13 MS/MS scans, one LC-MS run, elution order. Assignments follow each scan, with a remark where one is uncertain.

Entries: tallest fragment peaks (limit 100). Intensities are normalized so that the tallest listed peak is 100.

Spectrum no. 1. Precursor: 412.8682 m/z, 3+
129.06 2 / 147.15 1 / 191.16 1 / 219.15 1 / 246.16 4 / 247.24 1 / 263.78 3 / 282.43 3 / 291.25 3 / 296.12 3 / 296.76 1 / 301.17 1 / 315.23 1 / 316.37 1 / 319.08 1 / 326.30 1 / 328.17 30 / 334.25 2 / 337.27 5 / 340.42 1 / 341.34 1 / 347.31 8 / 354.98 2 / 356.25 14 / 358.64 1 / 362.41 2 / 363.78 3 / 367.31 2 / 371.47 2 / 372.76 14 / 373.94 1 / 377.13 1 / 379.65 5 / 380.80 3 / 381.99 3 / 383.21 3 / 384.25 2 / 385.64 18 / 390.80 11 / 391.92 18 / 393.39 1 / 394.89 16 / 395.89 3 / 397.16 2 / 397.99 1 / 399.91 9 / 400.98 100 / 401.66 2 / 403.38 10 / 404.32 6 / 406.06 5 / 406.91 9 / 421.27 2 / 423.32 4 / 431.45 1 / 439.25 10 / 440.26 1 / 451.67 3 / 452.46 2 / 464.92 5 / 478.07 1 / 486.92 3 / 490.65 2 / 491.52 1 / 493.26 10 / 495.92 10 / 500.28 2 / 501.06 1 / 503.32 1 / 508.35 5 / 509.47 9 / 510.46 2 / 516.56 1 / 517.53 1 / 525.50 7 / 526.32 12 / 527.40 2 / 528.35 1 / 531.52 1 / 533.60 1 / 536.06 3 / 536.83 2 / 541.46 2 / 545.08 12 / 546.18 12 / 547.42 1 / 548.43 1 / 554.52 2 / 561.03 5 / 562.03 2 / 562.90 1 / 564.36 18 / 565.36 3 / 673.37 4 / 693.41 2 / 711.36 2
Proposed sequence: HTSLSM(ox)ATTGSK
Probability: 99%
Mods: oxidation on M6; Monoisotopic mass: 1235.5816 Da
Identified fragments: [(291.25, "y3 +GSK"), (493.26, "y5 +TT"), (564.36, "y6 +A"), (356.25, "y7^2+ +M(ox)"), (399.91, "y8^2+ +S"), (439.25, "b4"), (526.32, "b5 +S"), (673.37, "b6 +M(ox)"), (337.27, "b6^2+"), (372.76, "b7^2+ +A"), (423.32, "b8^2+ +T"), (390.80, "y8-H2O^2+"), (328.17, "b6-H2O^2+"), (406.91, "precursor-H2O^3+"), (440.26, "b4 13C"), (527.40, "b5 13C"), (565.36, "y6 13C")]

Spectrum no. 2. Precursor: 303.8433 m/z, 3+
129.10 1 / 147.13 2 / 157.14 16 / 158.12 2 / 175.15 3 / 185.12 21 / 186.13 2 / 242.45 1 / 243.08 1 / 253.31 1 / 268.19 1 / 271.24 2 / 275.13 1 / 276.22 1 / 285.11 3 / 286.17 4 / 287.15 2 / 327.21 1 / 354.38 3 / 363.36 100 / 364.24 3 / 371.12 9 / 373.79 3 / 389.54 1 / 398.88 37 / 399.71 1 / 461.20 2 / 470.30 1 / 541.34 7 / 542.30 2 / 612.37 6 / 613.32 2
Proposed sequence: LAALEHQK
Probability: 95%
Mods: none; Monoisotopic mass: 908.5080 Da
Identified fragments: [(541.34, "y4"), (363.36, "y6^2+ +AL"), (398.88, "y7^2+ +A"), (354.38, "y6-H2O^2+"), (157.14, "a2"), (185.12, "b2 or b4^2+"), (542.30, "y4 13C")]

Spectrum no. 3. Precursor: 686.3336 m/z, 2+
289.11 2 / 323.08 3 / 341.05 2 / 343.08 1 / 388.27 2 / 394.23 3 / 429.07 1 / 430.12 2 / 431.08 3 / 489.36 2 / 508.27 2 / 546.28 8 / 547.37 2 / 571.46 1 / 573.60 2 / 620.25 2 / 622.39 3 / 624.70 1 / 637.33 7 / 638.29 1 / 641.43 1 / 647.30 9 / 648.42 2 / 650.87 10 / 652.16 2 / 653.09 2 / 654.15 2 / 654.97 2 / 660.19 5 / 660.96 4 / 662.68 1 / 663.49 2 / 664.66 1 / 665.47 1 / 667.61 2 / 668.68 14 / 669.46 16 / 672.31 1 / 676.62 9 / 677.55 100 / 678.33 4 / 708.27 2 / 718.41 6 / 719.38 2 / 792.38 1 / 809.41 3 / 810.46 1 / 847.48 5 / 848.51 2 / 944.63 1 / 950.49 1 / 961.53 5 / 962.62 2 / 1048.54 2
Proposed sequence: unknown

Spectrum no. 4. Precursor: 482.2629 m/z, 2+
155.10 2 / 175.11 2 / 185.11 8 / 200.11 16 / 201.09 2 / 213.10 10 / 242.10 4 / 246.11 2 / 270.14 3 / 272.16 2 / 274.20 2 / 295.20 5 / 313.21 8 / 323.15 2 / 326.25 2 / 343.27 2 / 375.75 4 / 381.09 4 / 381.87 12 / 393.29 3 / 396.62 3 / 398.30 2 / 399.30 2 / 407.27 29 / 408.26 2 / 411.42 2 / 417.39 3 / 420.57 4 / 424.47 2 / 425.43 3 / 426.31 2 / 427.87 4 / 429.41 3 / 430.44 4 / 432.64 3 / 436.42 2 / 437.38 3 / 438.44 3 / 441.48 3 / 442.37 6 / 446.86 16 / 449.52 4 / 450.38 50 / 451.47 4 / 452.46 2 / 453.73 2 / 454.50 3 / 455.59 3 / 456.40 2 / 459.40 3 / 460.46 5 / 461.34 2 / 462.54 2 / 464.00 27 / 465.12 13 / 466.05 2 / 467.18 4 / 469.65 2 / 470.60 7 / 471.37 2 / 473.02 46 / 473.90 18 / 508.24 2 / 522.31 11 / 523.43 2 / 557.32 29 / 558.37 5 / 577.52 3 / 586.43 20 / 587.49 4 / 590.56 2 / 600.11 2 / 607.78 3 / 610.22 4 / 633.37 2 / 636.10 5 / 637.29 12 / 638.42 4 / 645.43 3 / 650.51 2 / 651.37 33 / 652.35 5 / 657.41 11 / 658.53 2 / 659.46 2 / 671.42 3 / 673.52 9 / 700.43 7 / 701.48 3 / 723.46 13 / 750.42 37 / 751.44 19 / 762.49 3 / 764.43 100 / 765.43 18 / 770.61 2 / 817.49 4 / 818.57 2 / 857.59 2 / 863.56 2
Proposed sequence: AKIEDM(ox)IK
Probability: 99%
Mods: oxidation on M6; Monoisotopic mass: 962.5107 Da
Identified fragments: [(407.27, "y3 +M(ox)IK"), (522.31, "y4 +D"), (651.37, "y5 +E"), (764.43, "y6 +I"), (446.86, "y7^2+ +K"), (200.11, "b2 +AK"), (313.21, "b3 +I"), (442.37, "b4 +E"), (557.32, "b5 +D"), (817.49, "b7 +M(ox)I"), (633.37, "y5-H2O"), (295.20, "b3-H2O"), (473.02, "precursor-H2O^2+"), (408.26, "y3 13C"), (523.43, "y4 13C"), (558.37, "b5 13C"), (652.35, "y5 13C"), (765.43, "y6 13C"), (818.57, "b7 13C")]

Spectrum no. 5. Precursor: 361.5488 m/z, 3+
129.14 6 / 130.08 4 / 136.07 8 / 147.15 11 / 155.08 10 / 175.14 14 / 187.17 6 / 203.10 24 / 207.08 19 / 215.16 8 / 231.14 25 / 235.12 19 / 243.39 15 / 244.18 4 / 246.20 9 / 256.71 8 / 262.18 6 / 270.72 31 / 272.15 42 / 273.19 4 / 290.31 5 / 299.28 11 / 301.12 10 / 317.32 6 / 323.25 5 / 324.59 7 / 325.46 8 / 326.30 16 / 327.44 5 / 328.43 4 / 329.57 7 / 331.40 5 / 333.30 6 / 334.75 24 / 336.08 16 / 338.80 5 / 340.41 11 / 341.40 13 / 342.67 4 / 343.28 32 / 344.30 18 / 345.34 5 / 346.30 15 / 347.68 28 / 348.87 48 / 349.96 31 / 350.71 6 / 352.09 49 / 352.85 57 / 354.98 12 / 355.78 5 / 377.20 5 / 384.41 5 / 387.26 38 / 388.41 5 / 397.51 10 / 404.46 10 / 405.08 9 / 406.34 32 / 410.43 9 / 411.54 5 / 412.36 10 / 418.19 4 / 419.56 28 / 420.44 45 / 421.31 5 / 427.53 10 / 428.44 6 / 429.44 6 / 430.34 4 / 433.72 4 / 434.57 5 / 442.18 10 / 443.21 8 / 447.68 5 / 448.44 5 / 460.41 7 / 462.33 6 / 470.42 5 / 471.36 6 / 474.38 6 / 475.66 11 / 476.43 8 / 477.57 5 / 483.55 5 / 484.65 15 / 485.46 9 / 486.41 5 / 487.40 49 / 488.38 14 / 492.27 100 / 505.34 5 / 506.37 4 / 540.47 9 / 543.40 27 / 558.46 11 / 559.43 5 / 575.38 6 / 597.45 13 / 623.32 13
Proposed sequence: KVIAQGVDPR
Probability: 99%
Mods: none; Monoisotopic mass: 1081.6244 Da
Identified fragments: [(175.14, "y1 +R"), (387.26, "y3 +DP"), (543.40, "y5 +GV"), (341.40, "b3 +KVI"), (412.36, "b4 +A"), (540.47, "b5 +Q"), (270.72, "b5^2+"), (597.45, "b6 +G"), (299.28, "b6^2+"), (348.87, "b7^2+ +V"), (406.34, "b8^2+ +D"), (272.15, "y2 or y5^2+"), (388.41, "y3 13C")]

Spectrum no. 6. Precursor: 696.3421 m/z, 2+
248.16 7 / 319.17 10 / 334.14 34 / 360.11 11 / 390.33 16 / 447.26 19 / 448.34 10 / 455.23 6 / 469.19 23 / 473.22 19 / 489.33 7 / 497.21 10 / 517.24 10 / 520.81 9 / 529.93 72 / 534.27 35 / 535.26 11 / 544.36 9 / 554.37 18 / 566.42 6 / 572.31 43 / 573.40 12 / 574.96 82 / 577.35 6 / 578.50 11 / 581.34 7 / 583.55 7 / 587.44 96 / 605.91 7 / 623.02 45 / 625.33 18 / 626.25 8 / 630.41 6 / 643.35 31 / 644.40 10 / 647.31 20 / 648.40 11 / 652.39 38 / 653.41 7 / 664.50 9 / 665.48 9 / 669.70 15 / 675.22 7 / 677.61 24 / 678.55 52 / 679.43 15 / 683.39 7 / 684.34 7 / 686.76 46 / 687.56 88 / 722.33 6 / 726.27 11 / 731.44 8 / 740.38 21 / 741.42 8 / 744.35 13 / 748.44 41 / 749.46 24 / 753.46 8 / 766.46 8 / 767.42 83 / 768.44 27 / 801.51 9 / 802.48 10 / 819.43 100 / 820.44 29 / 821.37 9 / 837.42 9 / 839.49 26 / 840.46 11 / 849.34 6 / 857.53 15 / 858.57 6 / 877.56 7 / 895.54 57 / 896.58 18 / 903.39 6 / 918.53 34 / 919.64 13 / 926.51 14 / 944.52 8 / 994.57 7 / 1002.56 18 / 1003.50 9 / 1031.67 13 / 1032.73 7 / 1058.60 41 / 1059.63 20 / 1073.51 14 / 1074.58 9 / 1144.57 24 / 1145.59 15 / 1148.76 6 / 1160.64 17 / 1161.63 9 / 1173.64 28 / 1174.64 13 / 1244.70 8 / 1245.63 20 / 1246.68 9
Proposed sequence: FADYKDYVAATK
Probability: 99%
Mods: none; Monoisotopic mass: 1390.6769 Da
Identified fragments: [(248.16, "y2 +TK"), (319.17, "y3 +A"), (390.33, "y4 +A"), (489.33, "y5 +V"), (652.39, "y6 +Y"), (767.42, "y7 +D"), (895.54, "y8 +K"), (1058.60, "y9 +Y"), (529.93, "y9^2+"), (1173.64, "y10 +D"), (587.44, "y10^2+"), (1244.70, "y11 +A"), (623.02, "y11^2+"), (334.14, "b3 +FAD"), (497.21, "b4 +Y"), (625.33, "b5 +K"), (740.38, "b6 +D"), (903.39, "b7 +Y"), (1002.56, "b8 +V"), (1073.51, "b9 +A"), (1144.57, "b10 +A"), (1245.63, "b11 +T"), (877.56, "y8-H2O"), (722.33, "b6-H2O"), (469.19, "a4"), (687.56, "precursor-H2O^2+"), (626.25, "b5 13C"), (653.41, "y6 13C"), (741.42, "b6 13C"), (768.44, "y7 13C"), (896.58, "y8 13C"), (1003.50, "b8 13C"), (1059.63, "y9 13C"), (1074.58, "b9 13C"), (1145.59, "b10 13C"), (1174.64, "y10 13C"), (1246.68, "b11 13C")]

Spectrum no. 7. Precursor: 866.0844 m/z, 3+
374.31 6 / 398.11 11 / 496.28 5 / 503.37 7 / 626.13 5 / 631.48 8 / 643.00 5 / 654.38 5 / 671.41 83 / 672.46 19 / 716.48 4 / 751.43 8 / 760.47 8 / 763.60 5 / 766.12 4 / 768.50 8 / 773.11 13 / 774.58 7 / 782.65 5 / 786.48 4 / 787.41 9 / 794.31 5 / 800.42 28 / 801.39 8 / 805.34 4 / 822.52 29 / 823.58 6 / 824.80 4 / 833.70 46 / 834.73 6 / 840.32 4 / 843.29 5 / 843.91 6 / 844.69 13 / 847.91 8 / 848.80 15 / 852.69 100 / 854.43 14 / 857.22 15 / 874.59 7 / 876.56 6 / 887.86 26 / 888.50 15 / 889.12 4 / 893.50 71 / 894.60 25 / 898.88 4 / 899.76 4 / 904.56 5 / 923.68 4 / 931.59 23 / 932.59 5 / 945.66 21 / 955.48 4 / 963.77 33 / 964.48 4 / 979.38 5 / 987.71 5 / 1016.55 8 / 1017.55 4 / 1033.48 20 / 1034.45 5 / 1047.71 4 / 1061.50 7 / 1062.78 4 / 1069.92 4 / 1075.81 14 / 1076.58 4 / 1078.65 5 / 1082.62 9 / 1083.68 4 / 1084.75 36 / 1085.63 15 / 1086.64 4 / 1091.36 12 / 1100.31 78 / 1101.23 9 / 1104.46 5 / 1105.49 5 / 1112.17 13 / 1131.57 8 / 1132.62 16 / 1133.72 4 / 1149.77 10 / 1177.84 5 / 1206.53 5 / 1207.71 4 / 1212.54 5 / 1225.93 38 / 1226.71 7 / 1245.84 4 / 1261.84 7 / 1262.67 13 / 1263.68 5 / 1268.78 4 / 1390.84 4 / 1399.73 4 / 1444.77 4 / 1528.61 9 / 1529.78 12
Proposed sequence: VAQVPQQAAPAAEEQM(ox)MEPAENLK
Probability: 98%
Mods: oxidation on M16; Monoisotopic mass: 2595.2309 Da
Identified fragments: [(374.31, "y3 +NLK"), (503.37, "y4 +E"), (671.41, "y6 +PA"), (800.42, "y7 +E"), (931.59, "y8 +M"), (1078.65, "y9 +M(ox)"), (1206.53, "y10 +Q"), (768.50, "y13^2+ +AEE"), (852.69, "y15^2+ +PA"), (887.86, "y16^2+ +A"), (1100.31, "y20^2+"), (1149.77, "y21^2+ +V"), (751.43, "b7"), (822.52, "b8 +A"), (893.50, "b9 +A"), (1132.62, "b12 +PAA"), (631.48, "b13^2+ +E"), (1390.84, "b14 +E"), (833.70, "b16^2+ +QM(ox)"), (963.77, "b18^2+ +ME"), (1112.17, "b21^2+ +PAE"), (1225.93, "b23^2+ +NL"), (654.38, "y6-NH3"), (672.46, "y6 13C"), (801.39, "y7 13C"), (823.58, "b8 13C"), (894.60, "b9 13C"), (932.59, "y8 13C"), (1133.72, "b12 13C"), (1207.71, "y10 13C")]

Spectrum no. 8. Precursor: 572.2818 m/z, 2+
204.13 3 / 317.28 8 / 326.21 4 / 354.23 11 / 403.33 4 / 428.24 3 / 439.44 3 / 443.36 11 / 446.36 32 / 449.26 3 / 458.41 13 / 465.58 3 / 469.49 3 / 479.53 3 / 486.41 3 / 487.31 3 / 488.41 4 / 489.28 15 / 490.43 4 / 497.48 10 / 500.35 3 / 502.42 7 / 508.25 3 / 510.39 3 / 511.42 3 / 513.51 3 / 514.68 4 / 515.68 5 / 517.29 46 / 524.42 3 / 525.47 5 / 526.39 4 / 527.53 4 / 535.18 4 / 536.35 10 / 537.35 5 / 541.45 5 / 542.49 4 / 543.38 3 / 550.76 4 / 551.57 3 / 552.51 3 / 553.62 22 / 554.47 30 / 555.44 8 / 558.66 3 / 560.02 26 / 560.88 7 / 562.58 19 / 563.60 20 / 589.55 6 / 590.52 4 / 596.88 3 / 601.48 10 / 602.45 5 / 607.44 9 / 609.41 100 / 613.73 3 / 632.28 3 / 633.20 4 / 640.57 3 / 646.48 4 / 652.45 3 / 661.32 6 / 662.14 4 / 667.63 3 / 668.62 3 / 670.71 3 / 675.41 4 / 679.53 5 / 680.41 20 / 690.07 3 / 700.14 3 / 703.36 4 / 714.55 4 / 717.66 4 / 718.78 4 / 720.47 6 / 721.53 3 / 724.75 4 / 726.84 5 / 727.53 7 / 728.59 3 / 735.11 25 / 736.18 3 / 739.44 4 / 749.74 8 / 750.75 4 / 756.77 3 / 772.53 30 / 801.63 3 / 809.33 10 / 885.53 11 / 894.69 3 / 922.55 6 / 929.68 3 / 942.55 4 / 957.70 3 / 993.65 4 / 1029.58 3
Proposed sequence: EELYYELGK
Probability: 98%
Mods: none; Monoisotopic mass: 1142.5496 Da
Identified fragments: [(204.13, "y2 +GK"), (317.28, "y3 +L"), (446.36, "y4 +E"), (609.41, "y5 +Y"), (772.53, "y6 +Y"), (885.53, "y7 +L"), (443.36, "y7^2+"), (354.23, "b3-H2O"), (517.29, "b4-H2O"), (680.41, "b5-H2O"), (809.33, "b6-H2O"), (922.55, "b7-H2O"), (563.60, "precursor-H2O^2+")]

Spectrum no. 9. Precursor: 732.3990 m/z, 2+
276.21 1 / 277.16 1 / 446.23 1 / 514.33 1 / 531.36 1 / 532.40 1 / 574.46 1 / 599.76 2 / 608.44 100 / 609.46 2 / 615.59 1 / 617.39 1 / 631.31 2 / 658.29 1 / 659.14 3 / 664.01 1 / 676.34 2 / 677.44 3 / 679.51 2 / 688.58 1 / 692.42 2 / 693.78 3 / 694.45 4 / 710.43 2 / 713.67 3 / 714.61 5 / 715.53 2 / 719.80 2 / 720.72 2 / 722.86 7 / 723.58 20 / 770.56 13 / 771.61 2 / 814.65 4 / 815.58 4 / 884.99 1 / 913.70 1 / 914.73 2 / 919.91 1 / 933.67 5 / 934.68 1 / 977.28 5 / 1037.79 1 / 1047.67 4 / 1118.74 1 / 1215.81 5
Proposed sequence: no confident match

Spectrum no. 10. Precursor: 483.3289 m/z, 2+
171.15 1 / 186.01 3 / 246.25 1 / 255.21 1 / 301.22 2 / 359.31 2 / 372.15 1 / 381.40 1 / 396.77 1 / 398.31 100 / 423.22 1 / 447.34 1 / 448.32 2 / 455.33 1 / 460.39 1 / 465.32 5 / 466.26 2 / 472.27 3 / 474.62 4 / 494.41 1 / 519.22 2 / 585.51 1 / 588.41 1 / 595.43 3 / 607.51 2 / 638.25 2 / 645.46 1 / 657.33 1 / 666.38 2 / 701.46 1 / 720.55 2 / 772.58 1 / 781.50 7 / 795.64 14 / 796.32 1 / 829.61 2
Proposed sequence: AVPLLLIAR
Probability: 95%
Mods: none; Monoisotopic mass: 964.6433 Da
Identified fragments: [(359.31, "y3 +IAR"), (472.27, "y4 +L"), (795.64, "y7 +PLL"), (398.31, "y7^2+"), (607.51, "b6"), (720.55, "b7 +I"), (474.62, "precursor-H2O^2+")]

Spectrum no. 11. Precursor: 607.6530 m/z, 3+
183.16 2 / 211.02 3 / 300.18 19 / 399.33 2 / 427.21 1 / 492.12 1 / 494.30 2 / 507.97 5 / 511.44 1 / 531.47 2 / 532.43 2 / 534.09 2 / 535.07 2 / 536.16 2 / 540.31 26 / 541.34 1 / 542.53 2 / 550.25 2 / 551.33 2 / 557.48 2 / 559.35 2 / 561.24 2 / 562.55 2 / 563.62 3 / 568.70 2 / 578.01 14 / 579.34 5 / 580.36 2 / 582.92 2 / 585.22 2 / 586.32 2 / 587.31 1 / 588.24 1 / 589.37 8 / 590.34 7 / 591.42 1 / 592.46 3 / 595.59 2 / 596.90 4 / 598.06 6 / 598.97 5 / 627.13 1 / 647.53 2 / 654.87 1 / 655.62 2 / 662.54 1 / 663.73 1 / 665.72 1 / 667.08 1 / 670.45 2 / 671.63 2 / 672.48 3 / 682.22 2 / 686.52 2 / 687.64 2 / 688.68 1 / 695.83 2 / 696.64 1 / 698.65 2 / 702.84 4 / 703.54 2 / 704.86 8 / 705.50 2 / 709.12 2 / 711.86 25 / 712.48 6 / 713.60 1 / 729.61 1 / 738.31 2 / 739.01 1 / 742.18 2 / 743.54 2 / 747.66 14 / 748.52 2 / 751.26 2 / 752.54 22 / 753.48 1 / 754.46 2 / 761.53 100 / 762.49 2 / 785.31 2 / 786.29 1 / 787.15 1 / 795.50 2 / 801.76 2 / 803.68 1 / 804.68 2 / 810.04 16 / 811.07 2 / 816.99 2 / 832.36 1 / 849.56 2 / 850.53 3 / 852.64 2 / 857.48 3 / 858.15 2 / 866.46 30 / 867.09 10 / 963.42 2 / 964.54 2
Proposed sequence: ISLMNIGDKGYTEVPLA
Probability: 98%
Mods: none; Monoisotopic mass: 1819.9390 Da
Identified fragments: [(300.18, "y3 +PLA"), (754.46, "y14^2+"), (672.48, "b6"), (596.90, "b11^2+"), (711.86, "b13^2+ +TE"), (761.53, "b14^2+ +V"), (810.04, "b15^2+ +P"), (866.46, "b16^2+ +L"), (752.54, "b14-H2O^2+")]

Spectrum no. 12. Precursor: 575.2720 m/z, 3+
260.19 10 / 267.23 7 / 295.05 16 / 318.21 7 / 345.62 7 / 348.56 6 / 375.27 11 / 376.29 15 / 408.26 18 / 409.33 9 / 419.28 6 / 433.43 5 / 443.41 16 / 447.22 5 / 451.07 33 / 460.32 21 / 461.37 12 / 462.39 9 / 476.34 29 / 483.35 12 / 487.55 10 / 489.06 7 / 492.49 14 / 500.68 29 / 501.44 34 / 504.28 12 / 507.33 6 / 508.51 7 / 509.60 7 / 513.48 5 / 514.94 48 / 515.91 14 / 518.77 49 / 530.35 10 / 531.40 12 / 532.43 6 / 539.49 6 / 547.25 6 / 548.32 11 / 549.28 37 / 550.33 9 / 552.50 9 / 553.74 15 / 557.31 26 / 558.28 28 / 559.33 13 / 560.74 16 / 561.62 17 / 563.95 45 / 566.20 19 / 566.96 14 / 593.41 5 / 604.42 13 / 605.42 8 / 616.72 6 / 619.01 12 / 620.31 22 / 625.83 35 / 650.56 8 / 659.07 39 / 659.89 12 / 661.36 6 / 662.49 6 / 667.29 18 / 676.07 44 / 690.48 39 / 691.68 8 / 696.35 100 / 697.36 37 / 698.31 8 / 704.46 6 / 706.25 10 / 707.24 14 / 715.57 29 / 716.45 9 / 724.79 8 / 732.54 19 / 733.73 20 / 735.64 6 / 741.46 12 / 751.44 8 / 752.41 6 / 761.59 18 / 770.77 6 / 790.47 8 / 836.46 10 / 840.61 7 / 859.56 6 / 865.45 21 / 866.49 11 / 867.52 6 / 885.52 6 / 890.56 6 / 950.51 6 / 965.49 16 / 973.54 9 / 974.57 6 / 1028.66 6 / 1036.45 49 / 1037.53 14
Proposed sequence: FFLPVM(ox)NYFSDAEK
Probability: 99%
Mods: oxidation on M6; Monoisotopic mass: 1722.7963 Da
Identified fragments: [(549.28, "y5"), (696.35, "y6 +F"), (859.56, "y7 +Y"), (973.54, "y8 +N"), (487.55, "y8^2+"), (560.74, "y9^2+ +M(ox)"), (659.07, "y11^2+ +PV"), (715.57, "y12^2+ +L"), (295.05, "b2 +FF"), (408.26, "b3 +L"), (604.42, "b5 +PV"), (751.44, "b6 +M(ox)"), (865.45, "b7 +N"), (433.43, "b7^2+"), (1028.66, "b8 +Y"), (514.94, "b8^2+"), (724.79, "b12^2+"), (267.23, "a2"), (550.33, "y5 13C"), (697.36, "y6 13C"), (866.49, "b7 13C"), (974.57, "y8 13C")]

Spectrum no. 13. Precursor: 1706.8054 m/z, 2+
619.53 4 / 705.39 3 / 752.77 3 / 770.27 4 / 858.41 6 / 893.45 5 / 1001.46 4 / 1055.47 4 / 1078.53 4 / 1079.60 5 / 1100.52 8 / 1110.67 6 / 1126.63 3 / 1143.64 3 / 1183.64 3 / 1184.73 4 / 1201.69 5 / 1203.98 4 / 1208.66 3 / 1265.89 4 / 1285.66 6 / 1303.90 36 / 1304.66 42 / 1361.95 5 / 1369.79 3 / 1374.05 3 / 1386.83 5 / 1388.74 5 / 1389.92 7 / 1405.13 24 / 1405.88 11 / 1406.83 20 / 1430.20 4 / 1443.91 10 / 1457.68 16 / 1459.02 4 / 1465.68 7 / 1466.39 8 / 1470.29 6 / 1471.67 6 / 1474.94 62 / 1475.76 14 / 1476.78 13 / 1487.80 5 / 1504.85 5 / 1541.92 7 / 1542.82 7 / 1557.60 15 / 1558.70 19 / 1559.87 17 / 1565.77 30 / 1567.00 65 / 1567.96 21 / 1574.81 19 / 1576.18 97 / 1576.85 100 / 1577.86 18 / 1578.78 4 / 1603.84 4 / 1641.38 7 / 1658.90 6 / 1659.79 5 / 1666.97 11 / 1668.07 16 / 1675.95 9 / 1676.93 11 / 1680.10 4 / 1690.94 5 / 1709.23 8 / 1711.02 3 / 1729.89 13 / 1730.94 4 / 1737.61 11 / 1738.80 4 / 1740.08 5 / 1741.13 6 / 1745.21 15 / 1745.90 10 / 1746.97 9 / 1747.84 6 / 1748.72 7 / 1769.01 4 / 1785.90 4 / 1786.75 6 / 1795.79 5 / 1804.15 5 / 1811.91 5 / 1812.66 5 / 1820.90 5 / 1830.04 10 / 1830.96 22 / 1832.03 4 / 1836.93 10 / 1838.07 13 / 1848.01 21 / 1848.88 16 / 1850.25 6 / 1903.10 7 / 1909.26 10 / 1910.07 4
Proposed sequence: not identified

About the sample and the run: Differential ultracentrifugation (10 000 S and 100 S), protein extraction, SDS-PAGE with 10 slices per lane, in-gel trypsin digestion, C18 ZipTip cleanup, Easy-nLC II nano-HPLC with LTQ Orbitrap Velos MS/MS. The sample: run type: fraction series; organism: Methanosaeta and Candidatus Velamenicoccus archaeovorus (enrichment culture); material: cells; medium: methanogenic medium with limonene as carbon source; fraction: gel slice 10. Digestion enzyme: trypsin. Peptides were fragmented with CID and the spectra were recorded on LTQ Orbitrap Velos. Fragments were measured at unit resolution, so match them within 0.5 m/z.